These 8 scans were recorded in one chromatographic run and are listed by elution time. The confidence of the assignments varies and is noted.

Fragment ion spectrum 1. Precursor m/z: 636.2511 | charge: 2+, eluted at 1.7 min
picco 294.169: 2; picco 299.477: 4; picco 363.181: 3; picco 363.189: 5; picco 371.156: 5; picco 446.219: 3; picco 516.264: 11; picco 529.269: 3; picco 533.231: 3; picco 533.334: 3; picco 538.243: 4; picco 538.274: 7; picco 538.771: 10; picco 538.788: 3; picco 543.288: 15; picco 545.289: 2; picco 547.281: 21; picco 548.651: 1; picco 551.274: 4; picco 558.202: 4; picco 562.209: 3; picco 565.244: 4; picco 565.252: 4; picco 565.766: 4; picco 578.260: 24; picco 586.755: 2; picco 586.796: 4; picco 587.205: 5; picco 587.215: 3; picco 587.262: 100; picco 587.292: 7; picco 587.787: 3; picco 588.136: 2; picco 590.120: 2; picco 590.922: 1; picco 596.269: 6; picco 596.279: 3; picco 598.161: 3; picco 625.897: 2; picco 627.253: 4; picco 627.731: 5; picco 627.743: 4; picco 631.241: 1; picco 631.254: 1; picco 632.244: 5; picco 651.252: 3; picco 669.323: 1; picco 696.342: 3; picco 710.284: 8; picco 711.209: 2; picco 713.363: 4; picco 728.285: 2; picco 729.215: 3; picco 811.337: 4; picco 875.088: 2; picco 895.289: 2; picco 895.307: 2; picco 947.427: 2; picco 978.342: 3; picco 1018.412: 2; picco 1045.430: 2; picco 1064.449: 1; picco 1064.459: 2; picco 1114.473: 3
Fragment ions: precursor-98^2+ (587.262); y5 (543.288); y6 (710.284); b3-98 (363.189); precursor-17^2+ (627.731); precursor-18^2+ (627.253); y9^2+ (558.202); y7 (811.337); y7-98 (713.363); b4 (562.209); b5 (729.215); y8 (978.342); b7-18 (895.289); b2 (294.169); b5-18 (711.209); b6-98 (728.285); b5-98 (631.241)
Proposed sequence: RHS[Phospho]TS[Phospho]PSPSR
Confidence: 98%
Molecular formula: C44H76N18O22P2
Theoretical neutral mass: 1270.4857 Da
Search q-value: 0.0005
Source protein: U2 snRNP-associated SURP motif-containing protein (U2SURP, O15042)
Neutral mass: 1270.488 Da

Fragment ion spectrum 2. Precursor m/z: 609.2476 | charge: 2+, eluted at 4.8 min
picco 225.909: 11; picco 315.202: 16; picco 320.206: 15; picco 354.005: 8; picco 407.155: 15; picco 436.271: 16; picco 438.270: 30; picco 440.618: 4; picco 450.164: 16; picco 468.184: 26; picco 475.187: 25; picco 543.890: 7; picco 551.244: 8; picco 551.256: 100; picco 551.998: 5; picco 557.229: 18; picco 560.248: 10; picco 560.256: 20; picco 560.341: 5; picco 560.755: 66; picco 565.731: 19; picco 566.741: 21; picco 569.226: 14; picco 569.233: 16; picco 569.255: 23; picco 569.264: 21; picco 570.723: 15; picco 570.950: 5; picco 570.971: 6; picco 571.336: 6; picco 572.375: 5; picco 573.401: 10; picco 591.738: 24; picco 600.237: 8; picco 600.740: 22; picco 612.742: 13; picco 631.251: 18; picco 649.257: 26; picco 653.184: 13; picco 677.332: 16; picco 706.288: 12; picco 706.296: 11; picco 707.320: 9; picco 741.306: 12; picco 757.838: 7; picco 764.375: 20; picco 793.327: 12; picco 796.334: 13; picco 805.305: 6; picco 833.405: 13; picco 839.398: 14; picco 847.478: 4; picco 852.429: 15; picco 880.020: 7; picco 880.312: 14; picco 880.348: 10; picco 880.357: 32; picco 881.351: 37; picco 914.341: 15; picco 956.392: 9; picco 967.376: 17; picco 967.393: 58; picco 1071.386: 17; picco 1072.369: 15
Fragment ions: y9 (967.393); y8 (880.357); b6 (649.257); y9-18^2+ (475.187); precursor-17^2+ (600.740); precursor-98^2+ (560.256); y10^2+ (565.731); b6-18 (631.251); b10 (1071.386); y5 (569.233); y3 (315.202); b4-18 (407.155); y7 (793.327); y6 (706.288); precursor-18^2+ (600.237); b8-98 (805.305)
Proposed sequence: SYSSSHSS[Phospho]PAK
Confidence: 85%
Runners-up: SYSSSHS[Phospho]SPAK [15%]
Same sequence; the site is what is uncertain.
Molecular formula: C47H73N14O22P
Theoretical neutral mass: 1216.4761 Da
Source protein: Inactive tyrosine-protein kinase PEAK1 (PEAK1, Q9H792)
Neutral mass: 1216.481 Da

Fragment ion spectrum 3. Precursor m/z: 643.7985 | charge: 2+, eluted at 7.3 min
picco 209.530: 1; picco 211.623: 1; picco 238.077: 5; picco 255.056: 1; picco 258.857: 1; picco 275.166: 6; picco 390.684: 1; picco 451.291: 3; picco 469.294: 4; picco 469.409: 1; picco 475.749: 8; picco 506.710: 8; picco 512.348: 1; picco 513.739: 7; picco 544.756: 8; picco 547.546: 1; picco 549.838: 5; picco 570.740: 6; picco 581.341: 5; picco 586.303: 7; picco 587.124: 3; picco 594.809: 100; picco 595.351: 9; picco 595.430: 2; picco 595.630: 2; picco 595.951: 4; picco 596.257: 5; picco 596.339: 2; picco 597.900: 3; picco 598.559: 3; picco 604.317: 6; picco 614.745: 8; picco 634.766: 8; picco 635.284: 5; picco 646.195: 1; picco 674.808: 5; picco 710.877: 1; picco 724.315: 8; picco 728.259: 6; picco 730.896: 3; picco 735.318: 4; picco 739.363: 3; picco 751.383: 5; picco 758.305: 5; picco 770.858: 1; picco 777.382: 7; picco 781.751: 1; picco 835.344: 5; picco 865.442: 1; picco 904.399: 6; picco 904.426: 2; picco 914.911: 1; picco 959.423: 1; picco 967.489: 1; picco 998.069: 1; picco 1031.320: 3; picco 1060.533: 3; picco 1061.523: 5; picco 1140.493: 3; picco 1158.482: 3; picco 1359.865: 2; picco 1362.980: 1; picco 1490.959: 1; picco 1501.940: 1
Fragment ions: precursor-98^2+ (594.809); b8^2+ (506.710); b9^2+ (570.740); y2 (275.166); b7-98 (751.383); precursor-17^2+ (635.284); b6 (735.318); b9 (1140.493); y9 (1158.482); y9-98 (1060.533); y8-98 (904.426)
Proposed sequence: KRPS[Phospho]EGNYQK
Confidence: 75%
Neutral mass: 1285.582 Da

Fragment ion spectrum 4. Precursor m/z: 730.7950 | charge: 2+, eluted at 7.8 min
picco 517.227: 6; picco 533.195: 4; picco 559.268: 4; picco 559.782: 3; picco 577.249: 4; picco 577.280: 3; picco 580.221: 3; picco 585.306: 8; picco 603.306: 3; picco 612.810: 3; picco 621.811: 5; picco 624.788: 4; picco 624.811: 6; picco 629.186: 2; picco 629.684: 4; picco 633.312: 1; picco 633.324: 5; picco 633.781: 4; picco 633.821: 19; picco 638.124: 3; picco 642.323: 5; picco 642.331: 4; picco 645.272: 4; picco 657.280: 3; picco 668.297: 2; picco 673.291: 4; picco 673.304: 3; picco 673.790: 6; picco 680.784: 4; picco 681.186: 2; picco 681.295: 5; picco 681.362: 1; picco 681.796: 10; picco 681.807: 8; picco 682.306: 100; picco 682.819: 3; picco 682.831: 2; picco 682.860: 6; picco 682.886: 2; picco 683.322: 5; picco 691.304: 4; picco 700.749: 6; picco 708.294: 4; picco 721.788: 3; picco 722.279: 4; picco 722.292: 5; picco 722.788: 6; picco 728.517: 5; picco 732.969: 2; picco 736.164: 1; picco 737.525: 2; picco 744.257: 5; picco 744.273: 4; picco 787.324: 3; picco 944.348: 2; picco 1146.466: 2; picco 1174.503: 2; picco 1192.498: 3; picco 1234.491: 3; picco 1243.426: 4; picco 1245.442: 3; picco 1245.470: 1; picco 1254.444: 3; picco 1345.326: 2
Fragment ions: precursor-98^2+ (681.807); precursor-18^2+ 13C2 (722.788); y11^2+ 13C (673.790); precursor-18^2+ 13C (722.292); b6 (633.324); precursor-17^2+ (722.279); b10 (1243.426); y11^2+ (673.291); precursor-18^2+ (721.788)
Proposed sequence: DFVASIDAT[Phospho]Y[Phospho]AK
Confidence: 45%
Runners-up: DFVAS[Phospho]IDAT[Phospho]YAK [25%]; DFVAS[Phospho]IDATY[Phospho]AK [20%]
Same sequence; the site is what is uncertain.
Source protein: DNA replication licensing factor MCM3 (MCM3, P25205)
Neutral mass: 1459.575 Da

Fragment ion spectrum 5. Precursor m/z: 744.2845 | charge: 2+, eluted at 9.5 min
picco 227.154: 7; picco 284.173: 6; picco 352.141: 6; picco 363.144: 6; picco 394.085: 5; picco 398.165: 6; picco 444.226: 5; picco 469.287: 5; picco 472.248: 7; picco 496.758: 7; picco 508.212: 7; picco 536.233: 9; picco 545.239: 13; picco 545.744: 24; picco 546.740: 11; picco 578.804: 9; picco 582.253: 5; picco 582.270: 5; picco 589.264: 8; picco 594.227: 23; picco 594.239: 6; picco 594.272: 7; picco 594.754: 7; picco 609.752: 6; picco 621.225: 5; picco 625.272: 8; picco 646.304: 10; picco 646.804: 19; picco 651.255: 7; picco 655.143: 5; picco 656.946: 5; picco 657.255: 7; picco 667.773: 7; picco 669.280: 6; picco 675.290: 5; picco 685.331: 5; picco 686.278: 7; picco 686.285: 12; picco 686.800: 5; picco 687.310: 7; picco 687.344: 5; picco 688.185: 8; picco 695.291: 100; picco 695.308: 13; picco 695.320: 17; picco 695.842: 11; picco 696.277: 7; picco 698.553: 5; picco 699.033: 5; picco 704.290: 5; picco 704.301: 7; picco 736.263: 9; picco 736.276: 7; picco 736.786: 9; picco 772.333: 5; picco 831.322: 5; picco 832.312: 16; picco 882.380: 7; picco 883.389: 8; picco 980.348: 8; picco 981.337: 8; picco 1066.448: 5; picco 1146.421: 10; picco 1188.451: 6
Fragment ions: precursor-98^2+ (695.291); y10^2+ (594.227); y10-98^2+ (545.239); b11-98 (1146.421); b9 (980.348); b9-98 (882.380); b7 (657.255); y4 (508.212); b4 (398.165); y11-98^2+ (609.752); y6 (831.322)
Proposed sequence: GNEPGSDRS[Phospho]PS[Phospho]PK
Confidence: 90%
Runners-up: GNEPGS[Phospho]DRSPS[Phospho]PK [10%]
Same sequence; the site is what is uncertain.
Molecular formula: C53H88N18O28P2
Theoretical neutral mass: 1486.5491 Da
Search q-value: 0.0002
Source protein: Isoform 5 of Regulation of nuclear pre-mRNA domain-containing protein 2 (RPRD2, Q5VT52-5)
Neutral mass: 1486.554 Da

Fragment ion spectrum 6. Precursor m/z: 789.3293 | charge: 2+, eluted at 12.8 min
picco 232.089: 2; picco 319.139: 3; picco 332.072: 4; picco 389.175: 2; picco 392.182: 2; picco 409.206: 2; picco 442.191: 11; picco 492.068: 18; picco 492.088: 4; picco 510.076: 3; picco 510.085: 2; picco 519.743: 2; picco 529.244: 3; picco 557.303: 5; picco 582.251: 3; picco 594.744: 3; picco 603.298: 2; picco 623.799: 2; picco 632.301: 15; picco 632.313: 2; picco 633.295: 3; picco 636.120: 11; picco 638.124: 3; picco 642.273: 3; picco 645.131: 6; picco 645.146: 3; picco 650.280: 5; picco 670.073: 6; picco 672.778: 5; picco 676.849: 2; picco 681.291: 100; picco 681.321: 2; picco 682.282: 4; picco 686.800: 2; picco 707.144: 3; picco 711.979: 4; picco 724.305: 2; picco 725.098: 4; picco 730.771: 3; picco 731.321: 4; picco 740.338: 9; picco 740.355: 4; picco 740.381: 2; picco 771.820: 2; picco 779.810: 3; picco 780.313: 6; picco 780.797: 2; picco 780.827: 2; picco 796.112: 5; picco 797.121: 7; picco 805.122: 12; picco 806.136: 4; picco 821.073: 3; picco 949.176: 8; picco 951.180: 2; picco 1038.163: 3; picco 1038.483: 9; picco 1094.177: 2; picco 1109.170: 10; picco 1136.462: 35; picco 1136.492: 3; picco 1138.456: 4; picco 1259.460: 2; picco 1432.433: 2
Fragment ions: y13^2+ (681.291); y11 (1136.462); y13-98^2+ (632.301); b4 (442.191); y11-98 (1038.483); precursor-98^2+ (740.338); precursor-18^2+ (780.313); y13-17^2+ (672.778); y6 (557.303); b6-18 (650.280); y11-98^2+ (519.743); y7 (724.305)
Proposed sequence: SEPQPEEGS[Phospho]PAGGQK
Confidence: 90%
Molecular formula: C61H97N18O29P
Theoretical neutral mass: 1576.6406 Da
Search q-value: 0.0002
Source protein: DNA (cytosine-5)-methyltransferase 3A (DNMT3A, Q9Y6K1)
Neutral mass: 1576.644 Da

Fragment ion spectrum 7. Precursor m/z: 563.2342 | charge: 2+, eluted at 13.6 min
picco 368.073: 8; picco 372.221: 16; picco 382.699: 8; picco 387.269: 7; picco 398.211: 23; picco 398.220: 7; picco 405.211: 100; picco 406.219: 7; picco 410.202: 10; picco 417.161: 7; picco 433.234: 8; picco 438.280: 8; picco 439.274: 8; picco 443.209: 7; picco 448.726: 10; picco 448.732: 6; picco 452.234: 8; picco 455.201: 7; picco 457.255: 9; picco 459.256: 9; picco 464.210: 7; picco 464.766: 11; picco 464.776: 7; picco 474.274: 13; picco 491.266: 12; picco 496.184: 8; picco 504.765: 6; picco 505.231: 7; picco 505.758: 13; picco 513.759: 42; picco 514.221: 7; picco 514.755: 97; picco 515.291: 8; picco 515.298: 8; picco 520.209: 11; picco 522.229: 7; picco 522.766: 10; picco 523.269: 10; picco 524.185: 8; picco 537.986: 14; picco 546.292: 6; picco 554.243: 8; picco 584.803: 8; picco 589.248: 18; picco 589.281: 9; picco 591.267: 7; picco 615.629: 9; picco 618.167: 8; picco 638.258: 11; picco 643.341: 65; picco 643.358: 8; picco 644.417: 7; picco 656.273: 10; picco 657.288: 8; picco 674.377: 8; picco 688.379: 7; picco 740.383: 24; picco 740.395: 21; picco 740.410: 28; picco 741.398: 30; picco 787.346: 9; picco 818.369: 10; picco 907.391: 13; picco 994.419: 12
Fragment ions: y8-98^2+ (405.211); y6 (643.341); y7 (740.395); y3 (372.221); y8 (907.391); y9 (994.419); y9-98^2+ (448.726); b7-98 (656.273); y4 (459.256); b3-18 (368.073); y5 (546.292)
Proposed sequence: MSS[Phospho]PPSSPQK
Confidence: 98%
Molecular formula: C43H73N12O19PS
Theoretical neutral mass: 1124.4573 Da
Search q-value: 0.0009
Source protein: Fibronectin type-III domain-containing protein 3A (FNDC3A, Q9Y2H6)
Neutral mass: 1124.454 Da

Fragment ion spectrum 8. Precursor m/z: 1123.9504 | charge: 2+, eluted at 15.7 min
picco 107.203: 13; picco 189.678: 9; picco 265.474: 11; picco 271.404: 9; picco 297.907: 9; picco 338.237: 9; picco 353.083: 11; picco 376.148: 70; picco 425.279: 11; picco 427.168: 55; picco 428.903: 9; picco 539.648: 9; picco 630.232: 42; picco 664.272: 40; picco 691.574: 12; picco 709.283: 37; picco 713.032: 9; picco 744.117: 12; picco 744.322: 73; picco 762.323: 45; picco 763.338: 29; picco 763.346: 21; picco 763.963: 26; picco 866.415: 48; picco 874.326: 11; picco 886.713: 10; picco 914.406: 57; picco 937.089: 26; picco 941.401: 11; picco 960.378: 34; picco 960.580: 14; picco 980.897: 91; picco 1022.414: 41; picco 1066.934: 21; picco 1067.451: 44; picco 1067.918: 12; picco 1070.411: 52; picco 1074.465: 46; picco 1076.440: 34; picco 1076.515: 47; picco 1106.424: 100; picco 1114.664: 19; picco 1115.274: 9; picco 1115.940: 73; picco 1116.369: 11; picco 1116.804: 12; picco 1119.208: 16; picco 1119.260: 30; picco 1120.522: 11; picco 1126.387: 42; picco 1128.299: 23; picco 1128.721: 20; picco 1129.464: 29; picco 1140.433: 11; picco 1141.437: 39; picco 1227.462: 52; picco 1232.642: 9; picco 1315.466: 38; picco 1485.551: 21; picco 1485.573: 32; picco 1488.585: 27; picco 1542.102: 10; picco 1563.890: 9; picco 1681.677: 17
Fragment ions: b7-18 (744.322); b3 (376.148); y11 (1227.462); b7 (762.323); y11-98 (1129.464); y14 (1485.551); y10 (1140.433)
Proposed sequence: EVM[Oxidation]ESAVGNSSGSGQNEES[Phospho]PR
Confidence: 55%
Neutral mass: 2245.886 Da

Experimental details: The sample material stems from Homo sapiens. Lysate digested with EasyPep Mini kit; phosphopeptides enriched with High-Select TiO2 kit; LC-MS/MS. The proteins were cleaved with trypsin.